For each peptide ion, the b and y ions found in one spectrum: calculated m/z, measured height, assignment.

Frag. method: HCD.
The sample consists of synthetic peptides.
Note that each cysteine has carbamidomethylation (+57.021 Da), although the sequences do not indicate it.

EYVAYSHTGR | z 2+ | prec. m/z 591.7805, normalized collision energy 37
175.119 13 y1
232.140 8 y2
279.143 8 y5^2
293.113 57 b2
333.188 16 y3
360.675 9 y6^2
392.182 10 b3
396.193 11 y7^2
445.728 4 y8^2
463.219 2 b4
470.247 20 y4
527.259 1 y9^2
557.279 58 y5
720.342 62 y6
791.379 100 y7
890.448 43 y8
1053.511 2 y9

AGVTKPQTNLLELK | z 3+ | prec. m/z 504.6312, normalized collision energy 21
129.066 18 b2
147.113 2 y1
228.134 16 b3
229.142 1 b5^2
260.197 7 y2
329.182 4 b4
389.239 2 y3
392.222 1 b8^2
415.753 2 y7^2
449.243 3 b9^2
502.324 8 y4
505.785 3 b10^2
528.308 9 y9^2
592.356 13 y10^2
615.408 4 y5
642.880 100 y11^2
682.388 1 b7
692.414 45 y12^2
720.925 63 y13^2
729.451 3 y6
830.498 2 y7
1055.609 5 y9

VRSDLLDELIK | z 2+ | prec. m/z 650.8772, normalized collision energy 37
147.113 47 y1
256.177 3 b2
260.197 27 y2
343.209 2 b3
373.281 3 y3
400.219 6 b7^2
458.236 16 b4
464.740 3 b8^2
502.324 4 y4
571.320 15 b5
601.343 2 y10^2
684.404 14 b6
799.431 67 b7
928.473 100 b8
1041.557 45 b9
1045.578 1 y9
1154.642 8 b10

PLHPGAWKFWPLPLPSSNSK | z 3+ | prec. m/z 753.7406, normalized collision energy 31
147.113 5 y1
211.144 23 b2
234.145 2 y2
348.203 48 b3
415.224 7 y8^2
435.220 5 y4
444.248 2 b8^2
471.766 1 y9^2
517.782 2 b9^2
520.293 1 y10^2
522.252 2 y5
573.314 7 b6
610.822 13 b10^2
613.332 5 y11^2
619.305 79 y6
659.348 2 b11^2
715.890 10 b12^2
732.389 9 y7
759.394 8 b7
829.441 100 y8
887.489 8 b8
907.983 2 y16^2
942.525 12 y9
956.517 27 b17^2
1034.557 6 b9
1039.578 55 y10
1220.636 9 b10
1225.658 8 y11
1372.726 2 y12

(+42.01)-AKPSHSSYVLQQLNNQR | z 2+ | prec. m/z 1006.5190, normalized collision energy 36
175.119 67 y1
303.178 14 y2
417.220 18 y3
531.263 34 y4
563.294 28 b5
644.347 32 y5
650.326 13 b6
772.406 33 y6
793.905 23 y13^2
885.948 44 y15^2
900.465 41 y7
949.995 18 y16^2
1013.549 70 y8
1112.617 66 y9
1275.680 48 y10
1362.712 68 y11
1449.745 100 y12
1586.803 19 y13

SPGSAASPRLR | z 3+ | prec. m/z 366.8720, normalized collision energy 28
175.119 4 y1
185.092 8 b2
242.114 3 b3
271.182 1 y4^2
314.698 1 y5^2
350.217 5 y6^2
385.735 9 y7^2
429.251 21 y8^2
457.762 100 y9^2
506.288 10 y10^2

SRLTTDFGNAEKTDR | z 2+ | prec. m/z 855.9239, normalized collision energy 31
175.119 80 y1
244.140 6 b2
290.146 4 y2
391.194 5 y3
458.272 3 b4
519.289 23 y4
559.320 2 b5
648.331 3 y5
674.347 100 b6
711.355 4 b13^2
719.368 4 y6
768.868 8 b14^2
812.408 2 y14^2
821.415 5 b7
833.411 6 y7
878.437 2 b8
890.433 6 y8
992.480 4 b9
1037.501 76 y9
1063.517 3 b10
1152.528 9 y10
1192.559 19 b11
1253.576 8 y11
1320.654 3 b12
1354.623 5 y12
1467.707 6 y13
1536.729 31 b14

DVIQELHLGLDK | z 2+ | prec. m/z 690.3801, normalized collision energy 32
147.113 21 y1
215.103 100 b2
262.140 27 y2
328.187 22 b3
375.224 6 y3
398.240 1 y7^2
432.245 42 y4
456.245 7 b4
526.790 17 y9^2
545.329 40 y5
583.332 56 y10^2
585.288 17 b5
632.867 3 y11^2
682.388 52 y6
698.372 6 b6
795.472 44 y7
835.431 12 b7
924.515 72 y8
948.515 8 b8
1005.536 6 b9
1052.573 62 y9
1118.620 5 b10
1165.658 33 y10
1233.647 5 b11

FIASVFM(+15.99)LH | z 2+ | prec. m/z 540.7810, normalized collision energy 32
156.077 34 y1
261.160 85 b2
269.161 32 y2
331.670 2 y5^2
332.197 13 b3
416.196 21 y3
419.229 3 b4
563.265 42 y4
662.333 16 y5
749.365 34 y6
820.402 100 y7
933.486 5 y8